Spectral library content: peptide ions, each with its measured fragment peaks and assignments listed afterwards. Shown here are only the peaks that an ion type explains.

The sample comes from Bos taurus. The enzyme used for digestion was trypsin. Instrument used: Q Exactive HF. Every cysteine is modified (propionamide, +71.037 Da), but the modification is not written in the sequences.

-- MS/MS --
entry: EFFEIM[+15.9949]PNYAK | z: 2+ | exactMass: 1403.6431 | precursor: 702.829
Ion m/z	RelativeIntensity [%]	label
102.055	5	a1
120.081	100	F immonium
129.103	11	y1-H2O
130.087	6	y1-NH3
136.076	8	Y immonium
147.113	14	y1
212.103	4	int. PN
218.150	12	y2
245.097	3	int. M[+15.9949]P
249.123	72	a2
259.107	8	b2-H2O
261.127	7	int. IM[+15.9949]
267.149	5	int. FF-CO
277.118	74	b2
295.141	3	int. FF
375.166	8	int. PNY
381.213	7	y3
390.202	5	int. FEI
406.176	19	b3-H2O
426.714	5	y7 2+
446.203	5	int. PNYA
495.257	6	y4
535.218	9	b4-H2O
575.286	5	y5-NH3
592.310	60	y5
675.344	13	y6-CH4SO
739.345	28	y6
788.427	11	y7-CH4SO
852.422	24	y7
917.474	14	y8-CH4SO
981.467	15	y8
1064.540	19	y9-CH4SO
1128.541	17	y9
Posterior probability: 99%

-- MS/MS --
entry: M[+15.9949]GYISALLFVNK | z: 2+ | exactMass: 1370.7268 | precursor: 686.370
Ion m/z	RelativeIntensity [%]	label
120.080	27	F immonium
129.102	28	y1-H2O
136.076	55	Y immonium
147.112	15	y1
201.122	9	int. IS
205.064	57	b2
244.128	7	y2-NH3
261.156	33	y2
272.162	9	int. ISA
304.128	20	b3-CH4SO
340.133	20	a3
360.222	24	y3
368.126	100	b3
385.245	10	int. ISAL
507.293	27	y4
620.370	9	y5
804.496	13	y7
891.533	50	y8
1004.621	32	y9
Posterior probability: 99%